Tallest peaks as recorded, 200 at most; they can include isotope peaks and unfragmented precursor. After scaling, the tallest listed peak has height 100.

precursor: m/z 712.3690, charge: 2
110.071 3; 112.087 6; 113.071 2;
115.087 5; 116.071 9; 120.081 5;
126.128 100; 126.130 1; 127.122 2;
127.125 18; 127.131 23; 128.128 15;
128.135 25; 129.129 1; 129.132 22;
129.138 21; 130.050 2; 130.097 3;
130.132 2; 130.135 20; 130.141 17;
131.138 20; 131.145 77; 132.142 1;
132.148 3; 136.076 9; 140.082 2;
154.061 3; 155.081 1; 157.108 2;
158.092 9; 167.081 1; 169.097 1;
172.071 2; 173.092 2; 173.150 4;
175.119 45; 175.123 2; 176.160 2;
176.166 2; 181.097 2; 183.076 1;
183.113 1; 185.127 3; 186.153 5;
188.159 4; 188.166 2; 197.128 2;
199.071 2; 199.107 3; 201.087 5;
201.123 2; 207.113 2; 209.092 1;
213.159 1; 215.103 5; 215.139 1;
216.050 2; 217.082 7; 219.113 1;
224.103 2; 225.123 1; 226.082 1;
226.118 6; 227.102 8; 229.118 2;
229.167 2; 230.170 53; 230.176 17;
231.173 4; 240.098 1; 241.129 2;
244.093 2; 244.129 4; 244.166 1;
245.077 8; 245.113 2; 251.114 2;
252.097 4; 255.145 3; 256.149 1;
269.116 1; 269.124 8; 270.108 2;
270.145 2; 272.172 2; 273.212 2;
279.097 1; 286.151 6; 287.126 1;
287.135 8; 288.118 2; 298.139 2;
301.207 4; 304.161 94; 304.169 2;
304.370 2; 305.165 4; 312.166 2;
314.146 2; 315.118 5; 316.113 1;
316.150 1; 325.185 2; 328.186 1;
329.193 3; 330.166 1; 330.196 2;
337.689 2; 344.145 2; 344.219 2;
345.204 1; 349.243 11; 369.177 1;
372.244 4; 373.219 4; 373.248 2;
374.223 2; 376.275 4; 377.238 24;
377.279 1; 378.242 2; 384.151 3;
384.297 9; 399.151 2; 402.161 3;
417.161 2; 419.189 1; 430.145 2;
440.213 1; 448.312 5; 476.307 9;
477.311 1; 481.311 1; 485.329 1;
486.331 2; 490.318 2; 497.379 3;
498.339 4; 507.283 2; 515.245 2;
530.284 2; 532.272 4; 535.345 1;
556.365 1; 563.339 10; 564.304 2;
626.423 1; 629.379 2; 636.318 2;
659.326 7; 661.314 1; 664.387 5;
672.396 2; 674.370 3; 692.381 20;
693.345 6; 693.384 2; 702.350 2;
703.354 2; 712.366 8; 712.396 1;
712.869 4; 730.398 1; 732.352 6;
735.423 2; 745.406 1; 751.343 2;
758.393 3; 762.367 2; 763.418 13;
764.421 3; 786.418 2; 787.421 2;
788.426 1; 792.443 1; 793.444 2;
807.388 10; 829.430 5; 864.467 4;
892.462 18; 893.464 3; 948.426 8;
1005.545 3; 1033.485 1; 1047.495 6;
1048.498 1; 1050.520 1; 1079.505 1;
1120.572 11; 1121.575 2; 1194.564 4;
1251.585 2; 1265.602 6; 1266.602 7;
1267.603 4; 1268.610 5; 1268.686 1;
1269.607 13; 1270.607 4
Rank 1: (tmt)-FVSEAELDER
Confidence: 99%
Modified residues: a TMT 6/10/11-plex tag on the N-terminus
Calculated mass: 1422.7194 Da
Error: +2.9 ppm
Explained intensity: 70%
Backbone bonds with an ion: 9 of 9
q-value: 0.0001
Species: Homo sapiens
Measured neutral mass: 1422.723 Da
Peak labels: 112.087 (imm(R-NH3)), 120.081 (imm(F)), 126.128 (reporter), 126.130 (reporter), 127.122 (reporter), 127.125 (reporter), 127.131 (reporter), 128.128 (reporter), 128.135 (reporter), 129.129 (reporter), 129.132 (reporter), 129.138 (reporter), 130.132 (reporter), 130.135 (reporter), 130.141 (reporter), 131.138 (reporter), 131.145 (reporter), 132.142 (reporter isotope), 132.148 (reporter isotope), 157.108 (y1-H2O), 158.092 (y1-NH3), 173.092 (int EA-CO), 175.119 (y1), 183.076 (int EA-H2O), 199.071 (int SE-H2O), 201.087 (int EA), 201.123 (int LD-CO), 217.082 (int SE), 229.118 (int LD), 230.170 (intact tag), 231.173 (intact tag isotope), 245.077 (int DE), 270.108 (int SEA-H2O), 286.151 (y2-H2O), 287.135 (y2-NH3), 288.118 (int SEA), 298.139 (int VSE-H2O), 304.161 (y2), 305.165 (y2 isotope), 316.150 (int VSE), 349.243 (a1), 377.238 (b1), 378.242 (b1 isotope), 402.161 (y3-NH3), 417.161 (int SEAE), 419.189 (y3), 448.312 (a2), 476.307 (b2), 477.311 (b2 isotope), 515.245 (y4-NH3), 532.272 (y4), 535.345 (a3), 563.339 (b3), 661.314 (y5), 664.387 (a4), 674.370 (b4-H2O), 692.381 (b4), 693.384 (b4 isotope), 712.366 (precursor++), 712.869 (precursor++ isotope), 732.352 (y6), 735.423 (a5), 745.406 (b5-H2O), 763.418 (b5), 764.421 (b5 isotope), 864.467 (a6), 892.462 (b6), 893.464 (b6 isotope), 948.426 (y8), 1005.545 (b7), 1047.495 (y9), 1048.498 (y9 isotope), 1120.572 (b8), 1121.575 (b8 isotope)
Another precursor seems to contribute: (tmt)-AALADDFDTPR (2+), giving 272.172 (y2), 372.244 (b2), 373.219 (y3), 485.329 (b3), 556.365 (b4), 786.418 (b6)

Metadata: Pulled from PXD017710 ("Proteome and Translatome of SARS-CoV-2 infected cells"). Sample source (organism): Homo sapiens. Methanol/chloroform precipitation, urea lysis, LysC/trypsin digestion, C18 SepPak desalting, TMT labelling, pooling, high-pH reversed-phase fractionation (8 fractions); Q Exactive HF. Recorded for this sample: run type: fraction series; material: cells; fraction: 1. Protein cleavage by trypsin. Mass spectrometer: Q Exactive HF. Fragmentation method: HCD.